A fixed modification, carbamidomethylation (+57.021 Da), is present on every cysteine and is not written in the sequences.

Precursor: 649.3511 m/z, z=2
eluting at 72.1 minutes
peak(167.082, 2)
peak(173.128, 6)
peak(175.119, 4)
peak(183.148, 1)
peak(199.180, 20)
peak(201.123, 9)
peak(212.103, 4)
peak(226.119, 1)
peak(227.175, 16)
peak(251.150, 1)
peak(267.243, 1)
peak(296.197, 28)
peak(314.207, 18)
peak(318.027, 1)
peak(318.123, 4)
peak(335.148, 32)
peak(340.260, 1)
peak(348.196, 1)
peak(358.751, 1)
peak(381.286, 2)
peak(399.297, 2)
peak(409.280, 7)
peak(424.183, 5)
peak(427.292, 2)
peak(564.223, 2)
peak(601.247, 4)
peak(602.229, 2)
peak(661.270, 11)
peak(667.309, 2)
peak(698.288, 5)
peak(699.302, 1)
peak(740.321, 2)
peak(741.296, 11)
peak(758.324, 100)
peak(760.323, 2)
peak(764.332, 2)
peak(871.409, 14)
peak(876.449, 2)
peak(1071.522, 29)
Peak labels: 175.119: y1 +R; 335.148: y2 +C; 564.223: y4 +ND; 661.270: y5 +P; 758.324: y6 +P; 871.409: y7 +L; 1071.522: y9 +SI; 227.175: b2 +LI; 314.207: b3 +S; 427.292: b4 +I; 318.123: y2-17; 740.321: y6-18; 741.296: y6-17; 296.197: b3-18; 409.280: b4-18; 199.180: a2; 399.297: a4; 173.128: internal IS-28; 201.123: internal IS; 212.103: internal PN; 424.183: internal PPND
Peptide: LISILPPNDCR (near certain, 99%)
Monoisotopic mass: 1296.6860 Da
Mass error: +1.3 ppm
Neutral mass: 1296.688 Da

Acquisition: Recorded for this sample: organism: Carassius carassius. Digestion of the proteins employed trypsin. Mass spectrometer used: Q Exactive.